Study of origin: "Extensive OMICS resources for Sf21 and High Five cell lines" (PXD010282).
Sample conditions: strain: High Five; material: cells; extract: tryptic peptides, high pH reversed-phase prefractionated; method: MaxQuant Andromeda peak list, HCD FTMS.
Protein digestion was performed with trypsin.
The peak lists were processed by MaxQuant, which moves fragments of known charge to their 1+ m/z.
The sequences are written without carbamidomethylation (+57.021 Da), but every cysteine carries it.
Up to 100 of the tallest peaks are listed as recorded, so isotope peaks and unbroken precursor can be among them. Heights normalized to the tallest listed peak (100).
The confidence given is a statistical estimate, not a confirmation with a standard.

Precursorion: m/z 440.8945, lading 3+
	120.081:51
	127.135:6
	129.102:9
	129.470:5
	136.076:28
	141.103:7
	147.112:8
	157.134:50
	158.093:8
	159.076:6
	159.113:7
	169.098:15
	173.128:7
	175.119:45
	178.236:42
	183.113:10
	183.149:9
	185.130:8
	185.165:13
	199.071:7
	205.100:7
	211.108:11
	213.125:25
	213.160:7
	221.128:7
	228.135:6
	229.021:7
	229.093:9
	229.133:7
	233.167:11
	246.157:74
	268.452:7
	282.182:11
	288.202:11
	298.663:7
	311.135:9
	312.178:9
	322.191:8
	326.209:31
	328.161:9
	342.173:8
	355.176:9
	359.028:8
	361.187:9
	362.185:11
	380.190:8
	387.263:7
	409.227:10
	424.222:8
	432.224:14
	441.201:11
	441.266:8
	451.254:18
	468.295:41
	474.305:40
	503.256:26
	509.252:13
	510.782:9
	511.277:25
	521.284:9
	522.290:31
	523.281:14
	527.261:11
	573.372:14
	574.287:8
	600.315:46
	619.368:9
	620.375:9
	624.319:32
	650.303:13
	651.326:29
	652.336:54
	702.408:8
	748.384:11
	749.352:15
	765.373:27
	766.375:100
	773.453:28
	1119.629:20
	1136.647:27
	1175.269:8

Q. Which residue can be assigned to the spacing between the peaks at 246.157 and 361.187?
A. For a gap of 115.030, the match is aspartate (D), with residue mass 115.027.

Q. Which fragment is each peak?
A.
175.119  y1+
246.157  y2+
361.187  y3+
432.224  y4+
503.256  y5+
600.315  y6+
380.190  b3+
527.261  b4+
624.319  b5+
158.093  y1-NH3+
229.133  y2-NH3+
362.185  b3-H2O+
509.252  b4-H2O+
120.081  F immonium

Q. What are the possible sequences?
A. ELHFPPPAADAR
Posterior probability: 99%
Lower-ranked matches: nothing close

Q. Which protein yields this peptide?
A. ATPase family AAA domain-containing protein 2-like isoform X1 (LOC113497829, A0A7E5VYJ1, Trichoplusia ni), residues 599 to 610.

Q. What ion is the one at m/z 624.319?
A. The ion b5+ gives the peak at m/z 624.319; it corresponds to the first 5 residues (ELHFP), charge 1+.

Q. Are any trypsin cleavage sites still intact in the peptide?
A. None.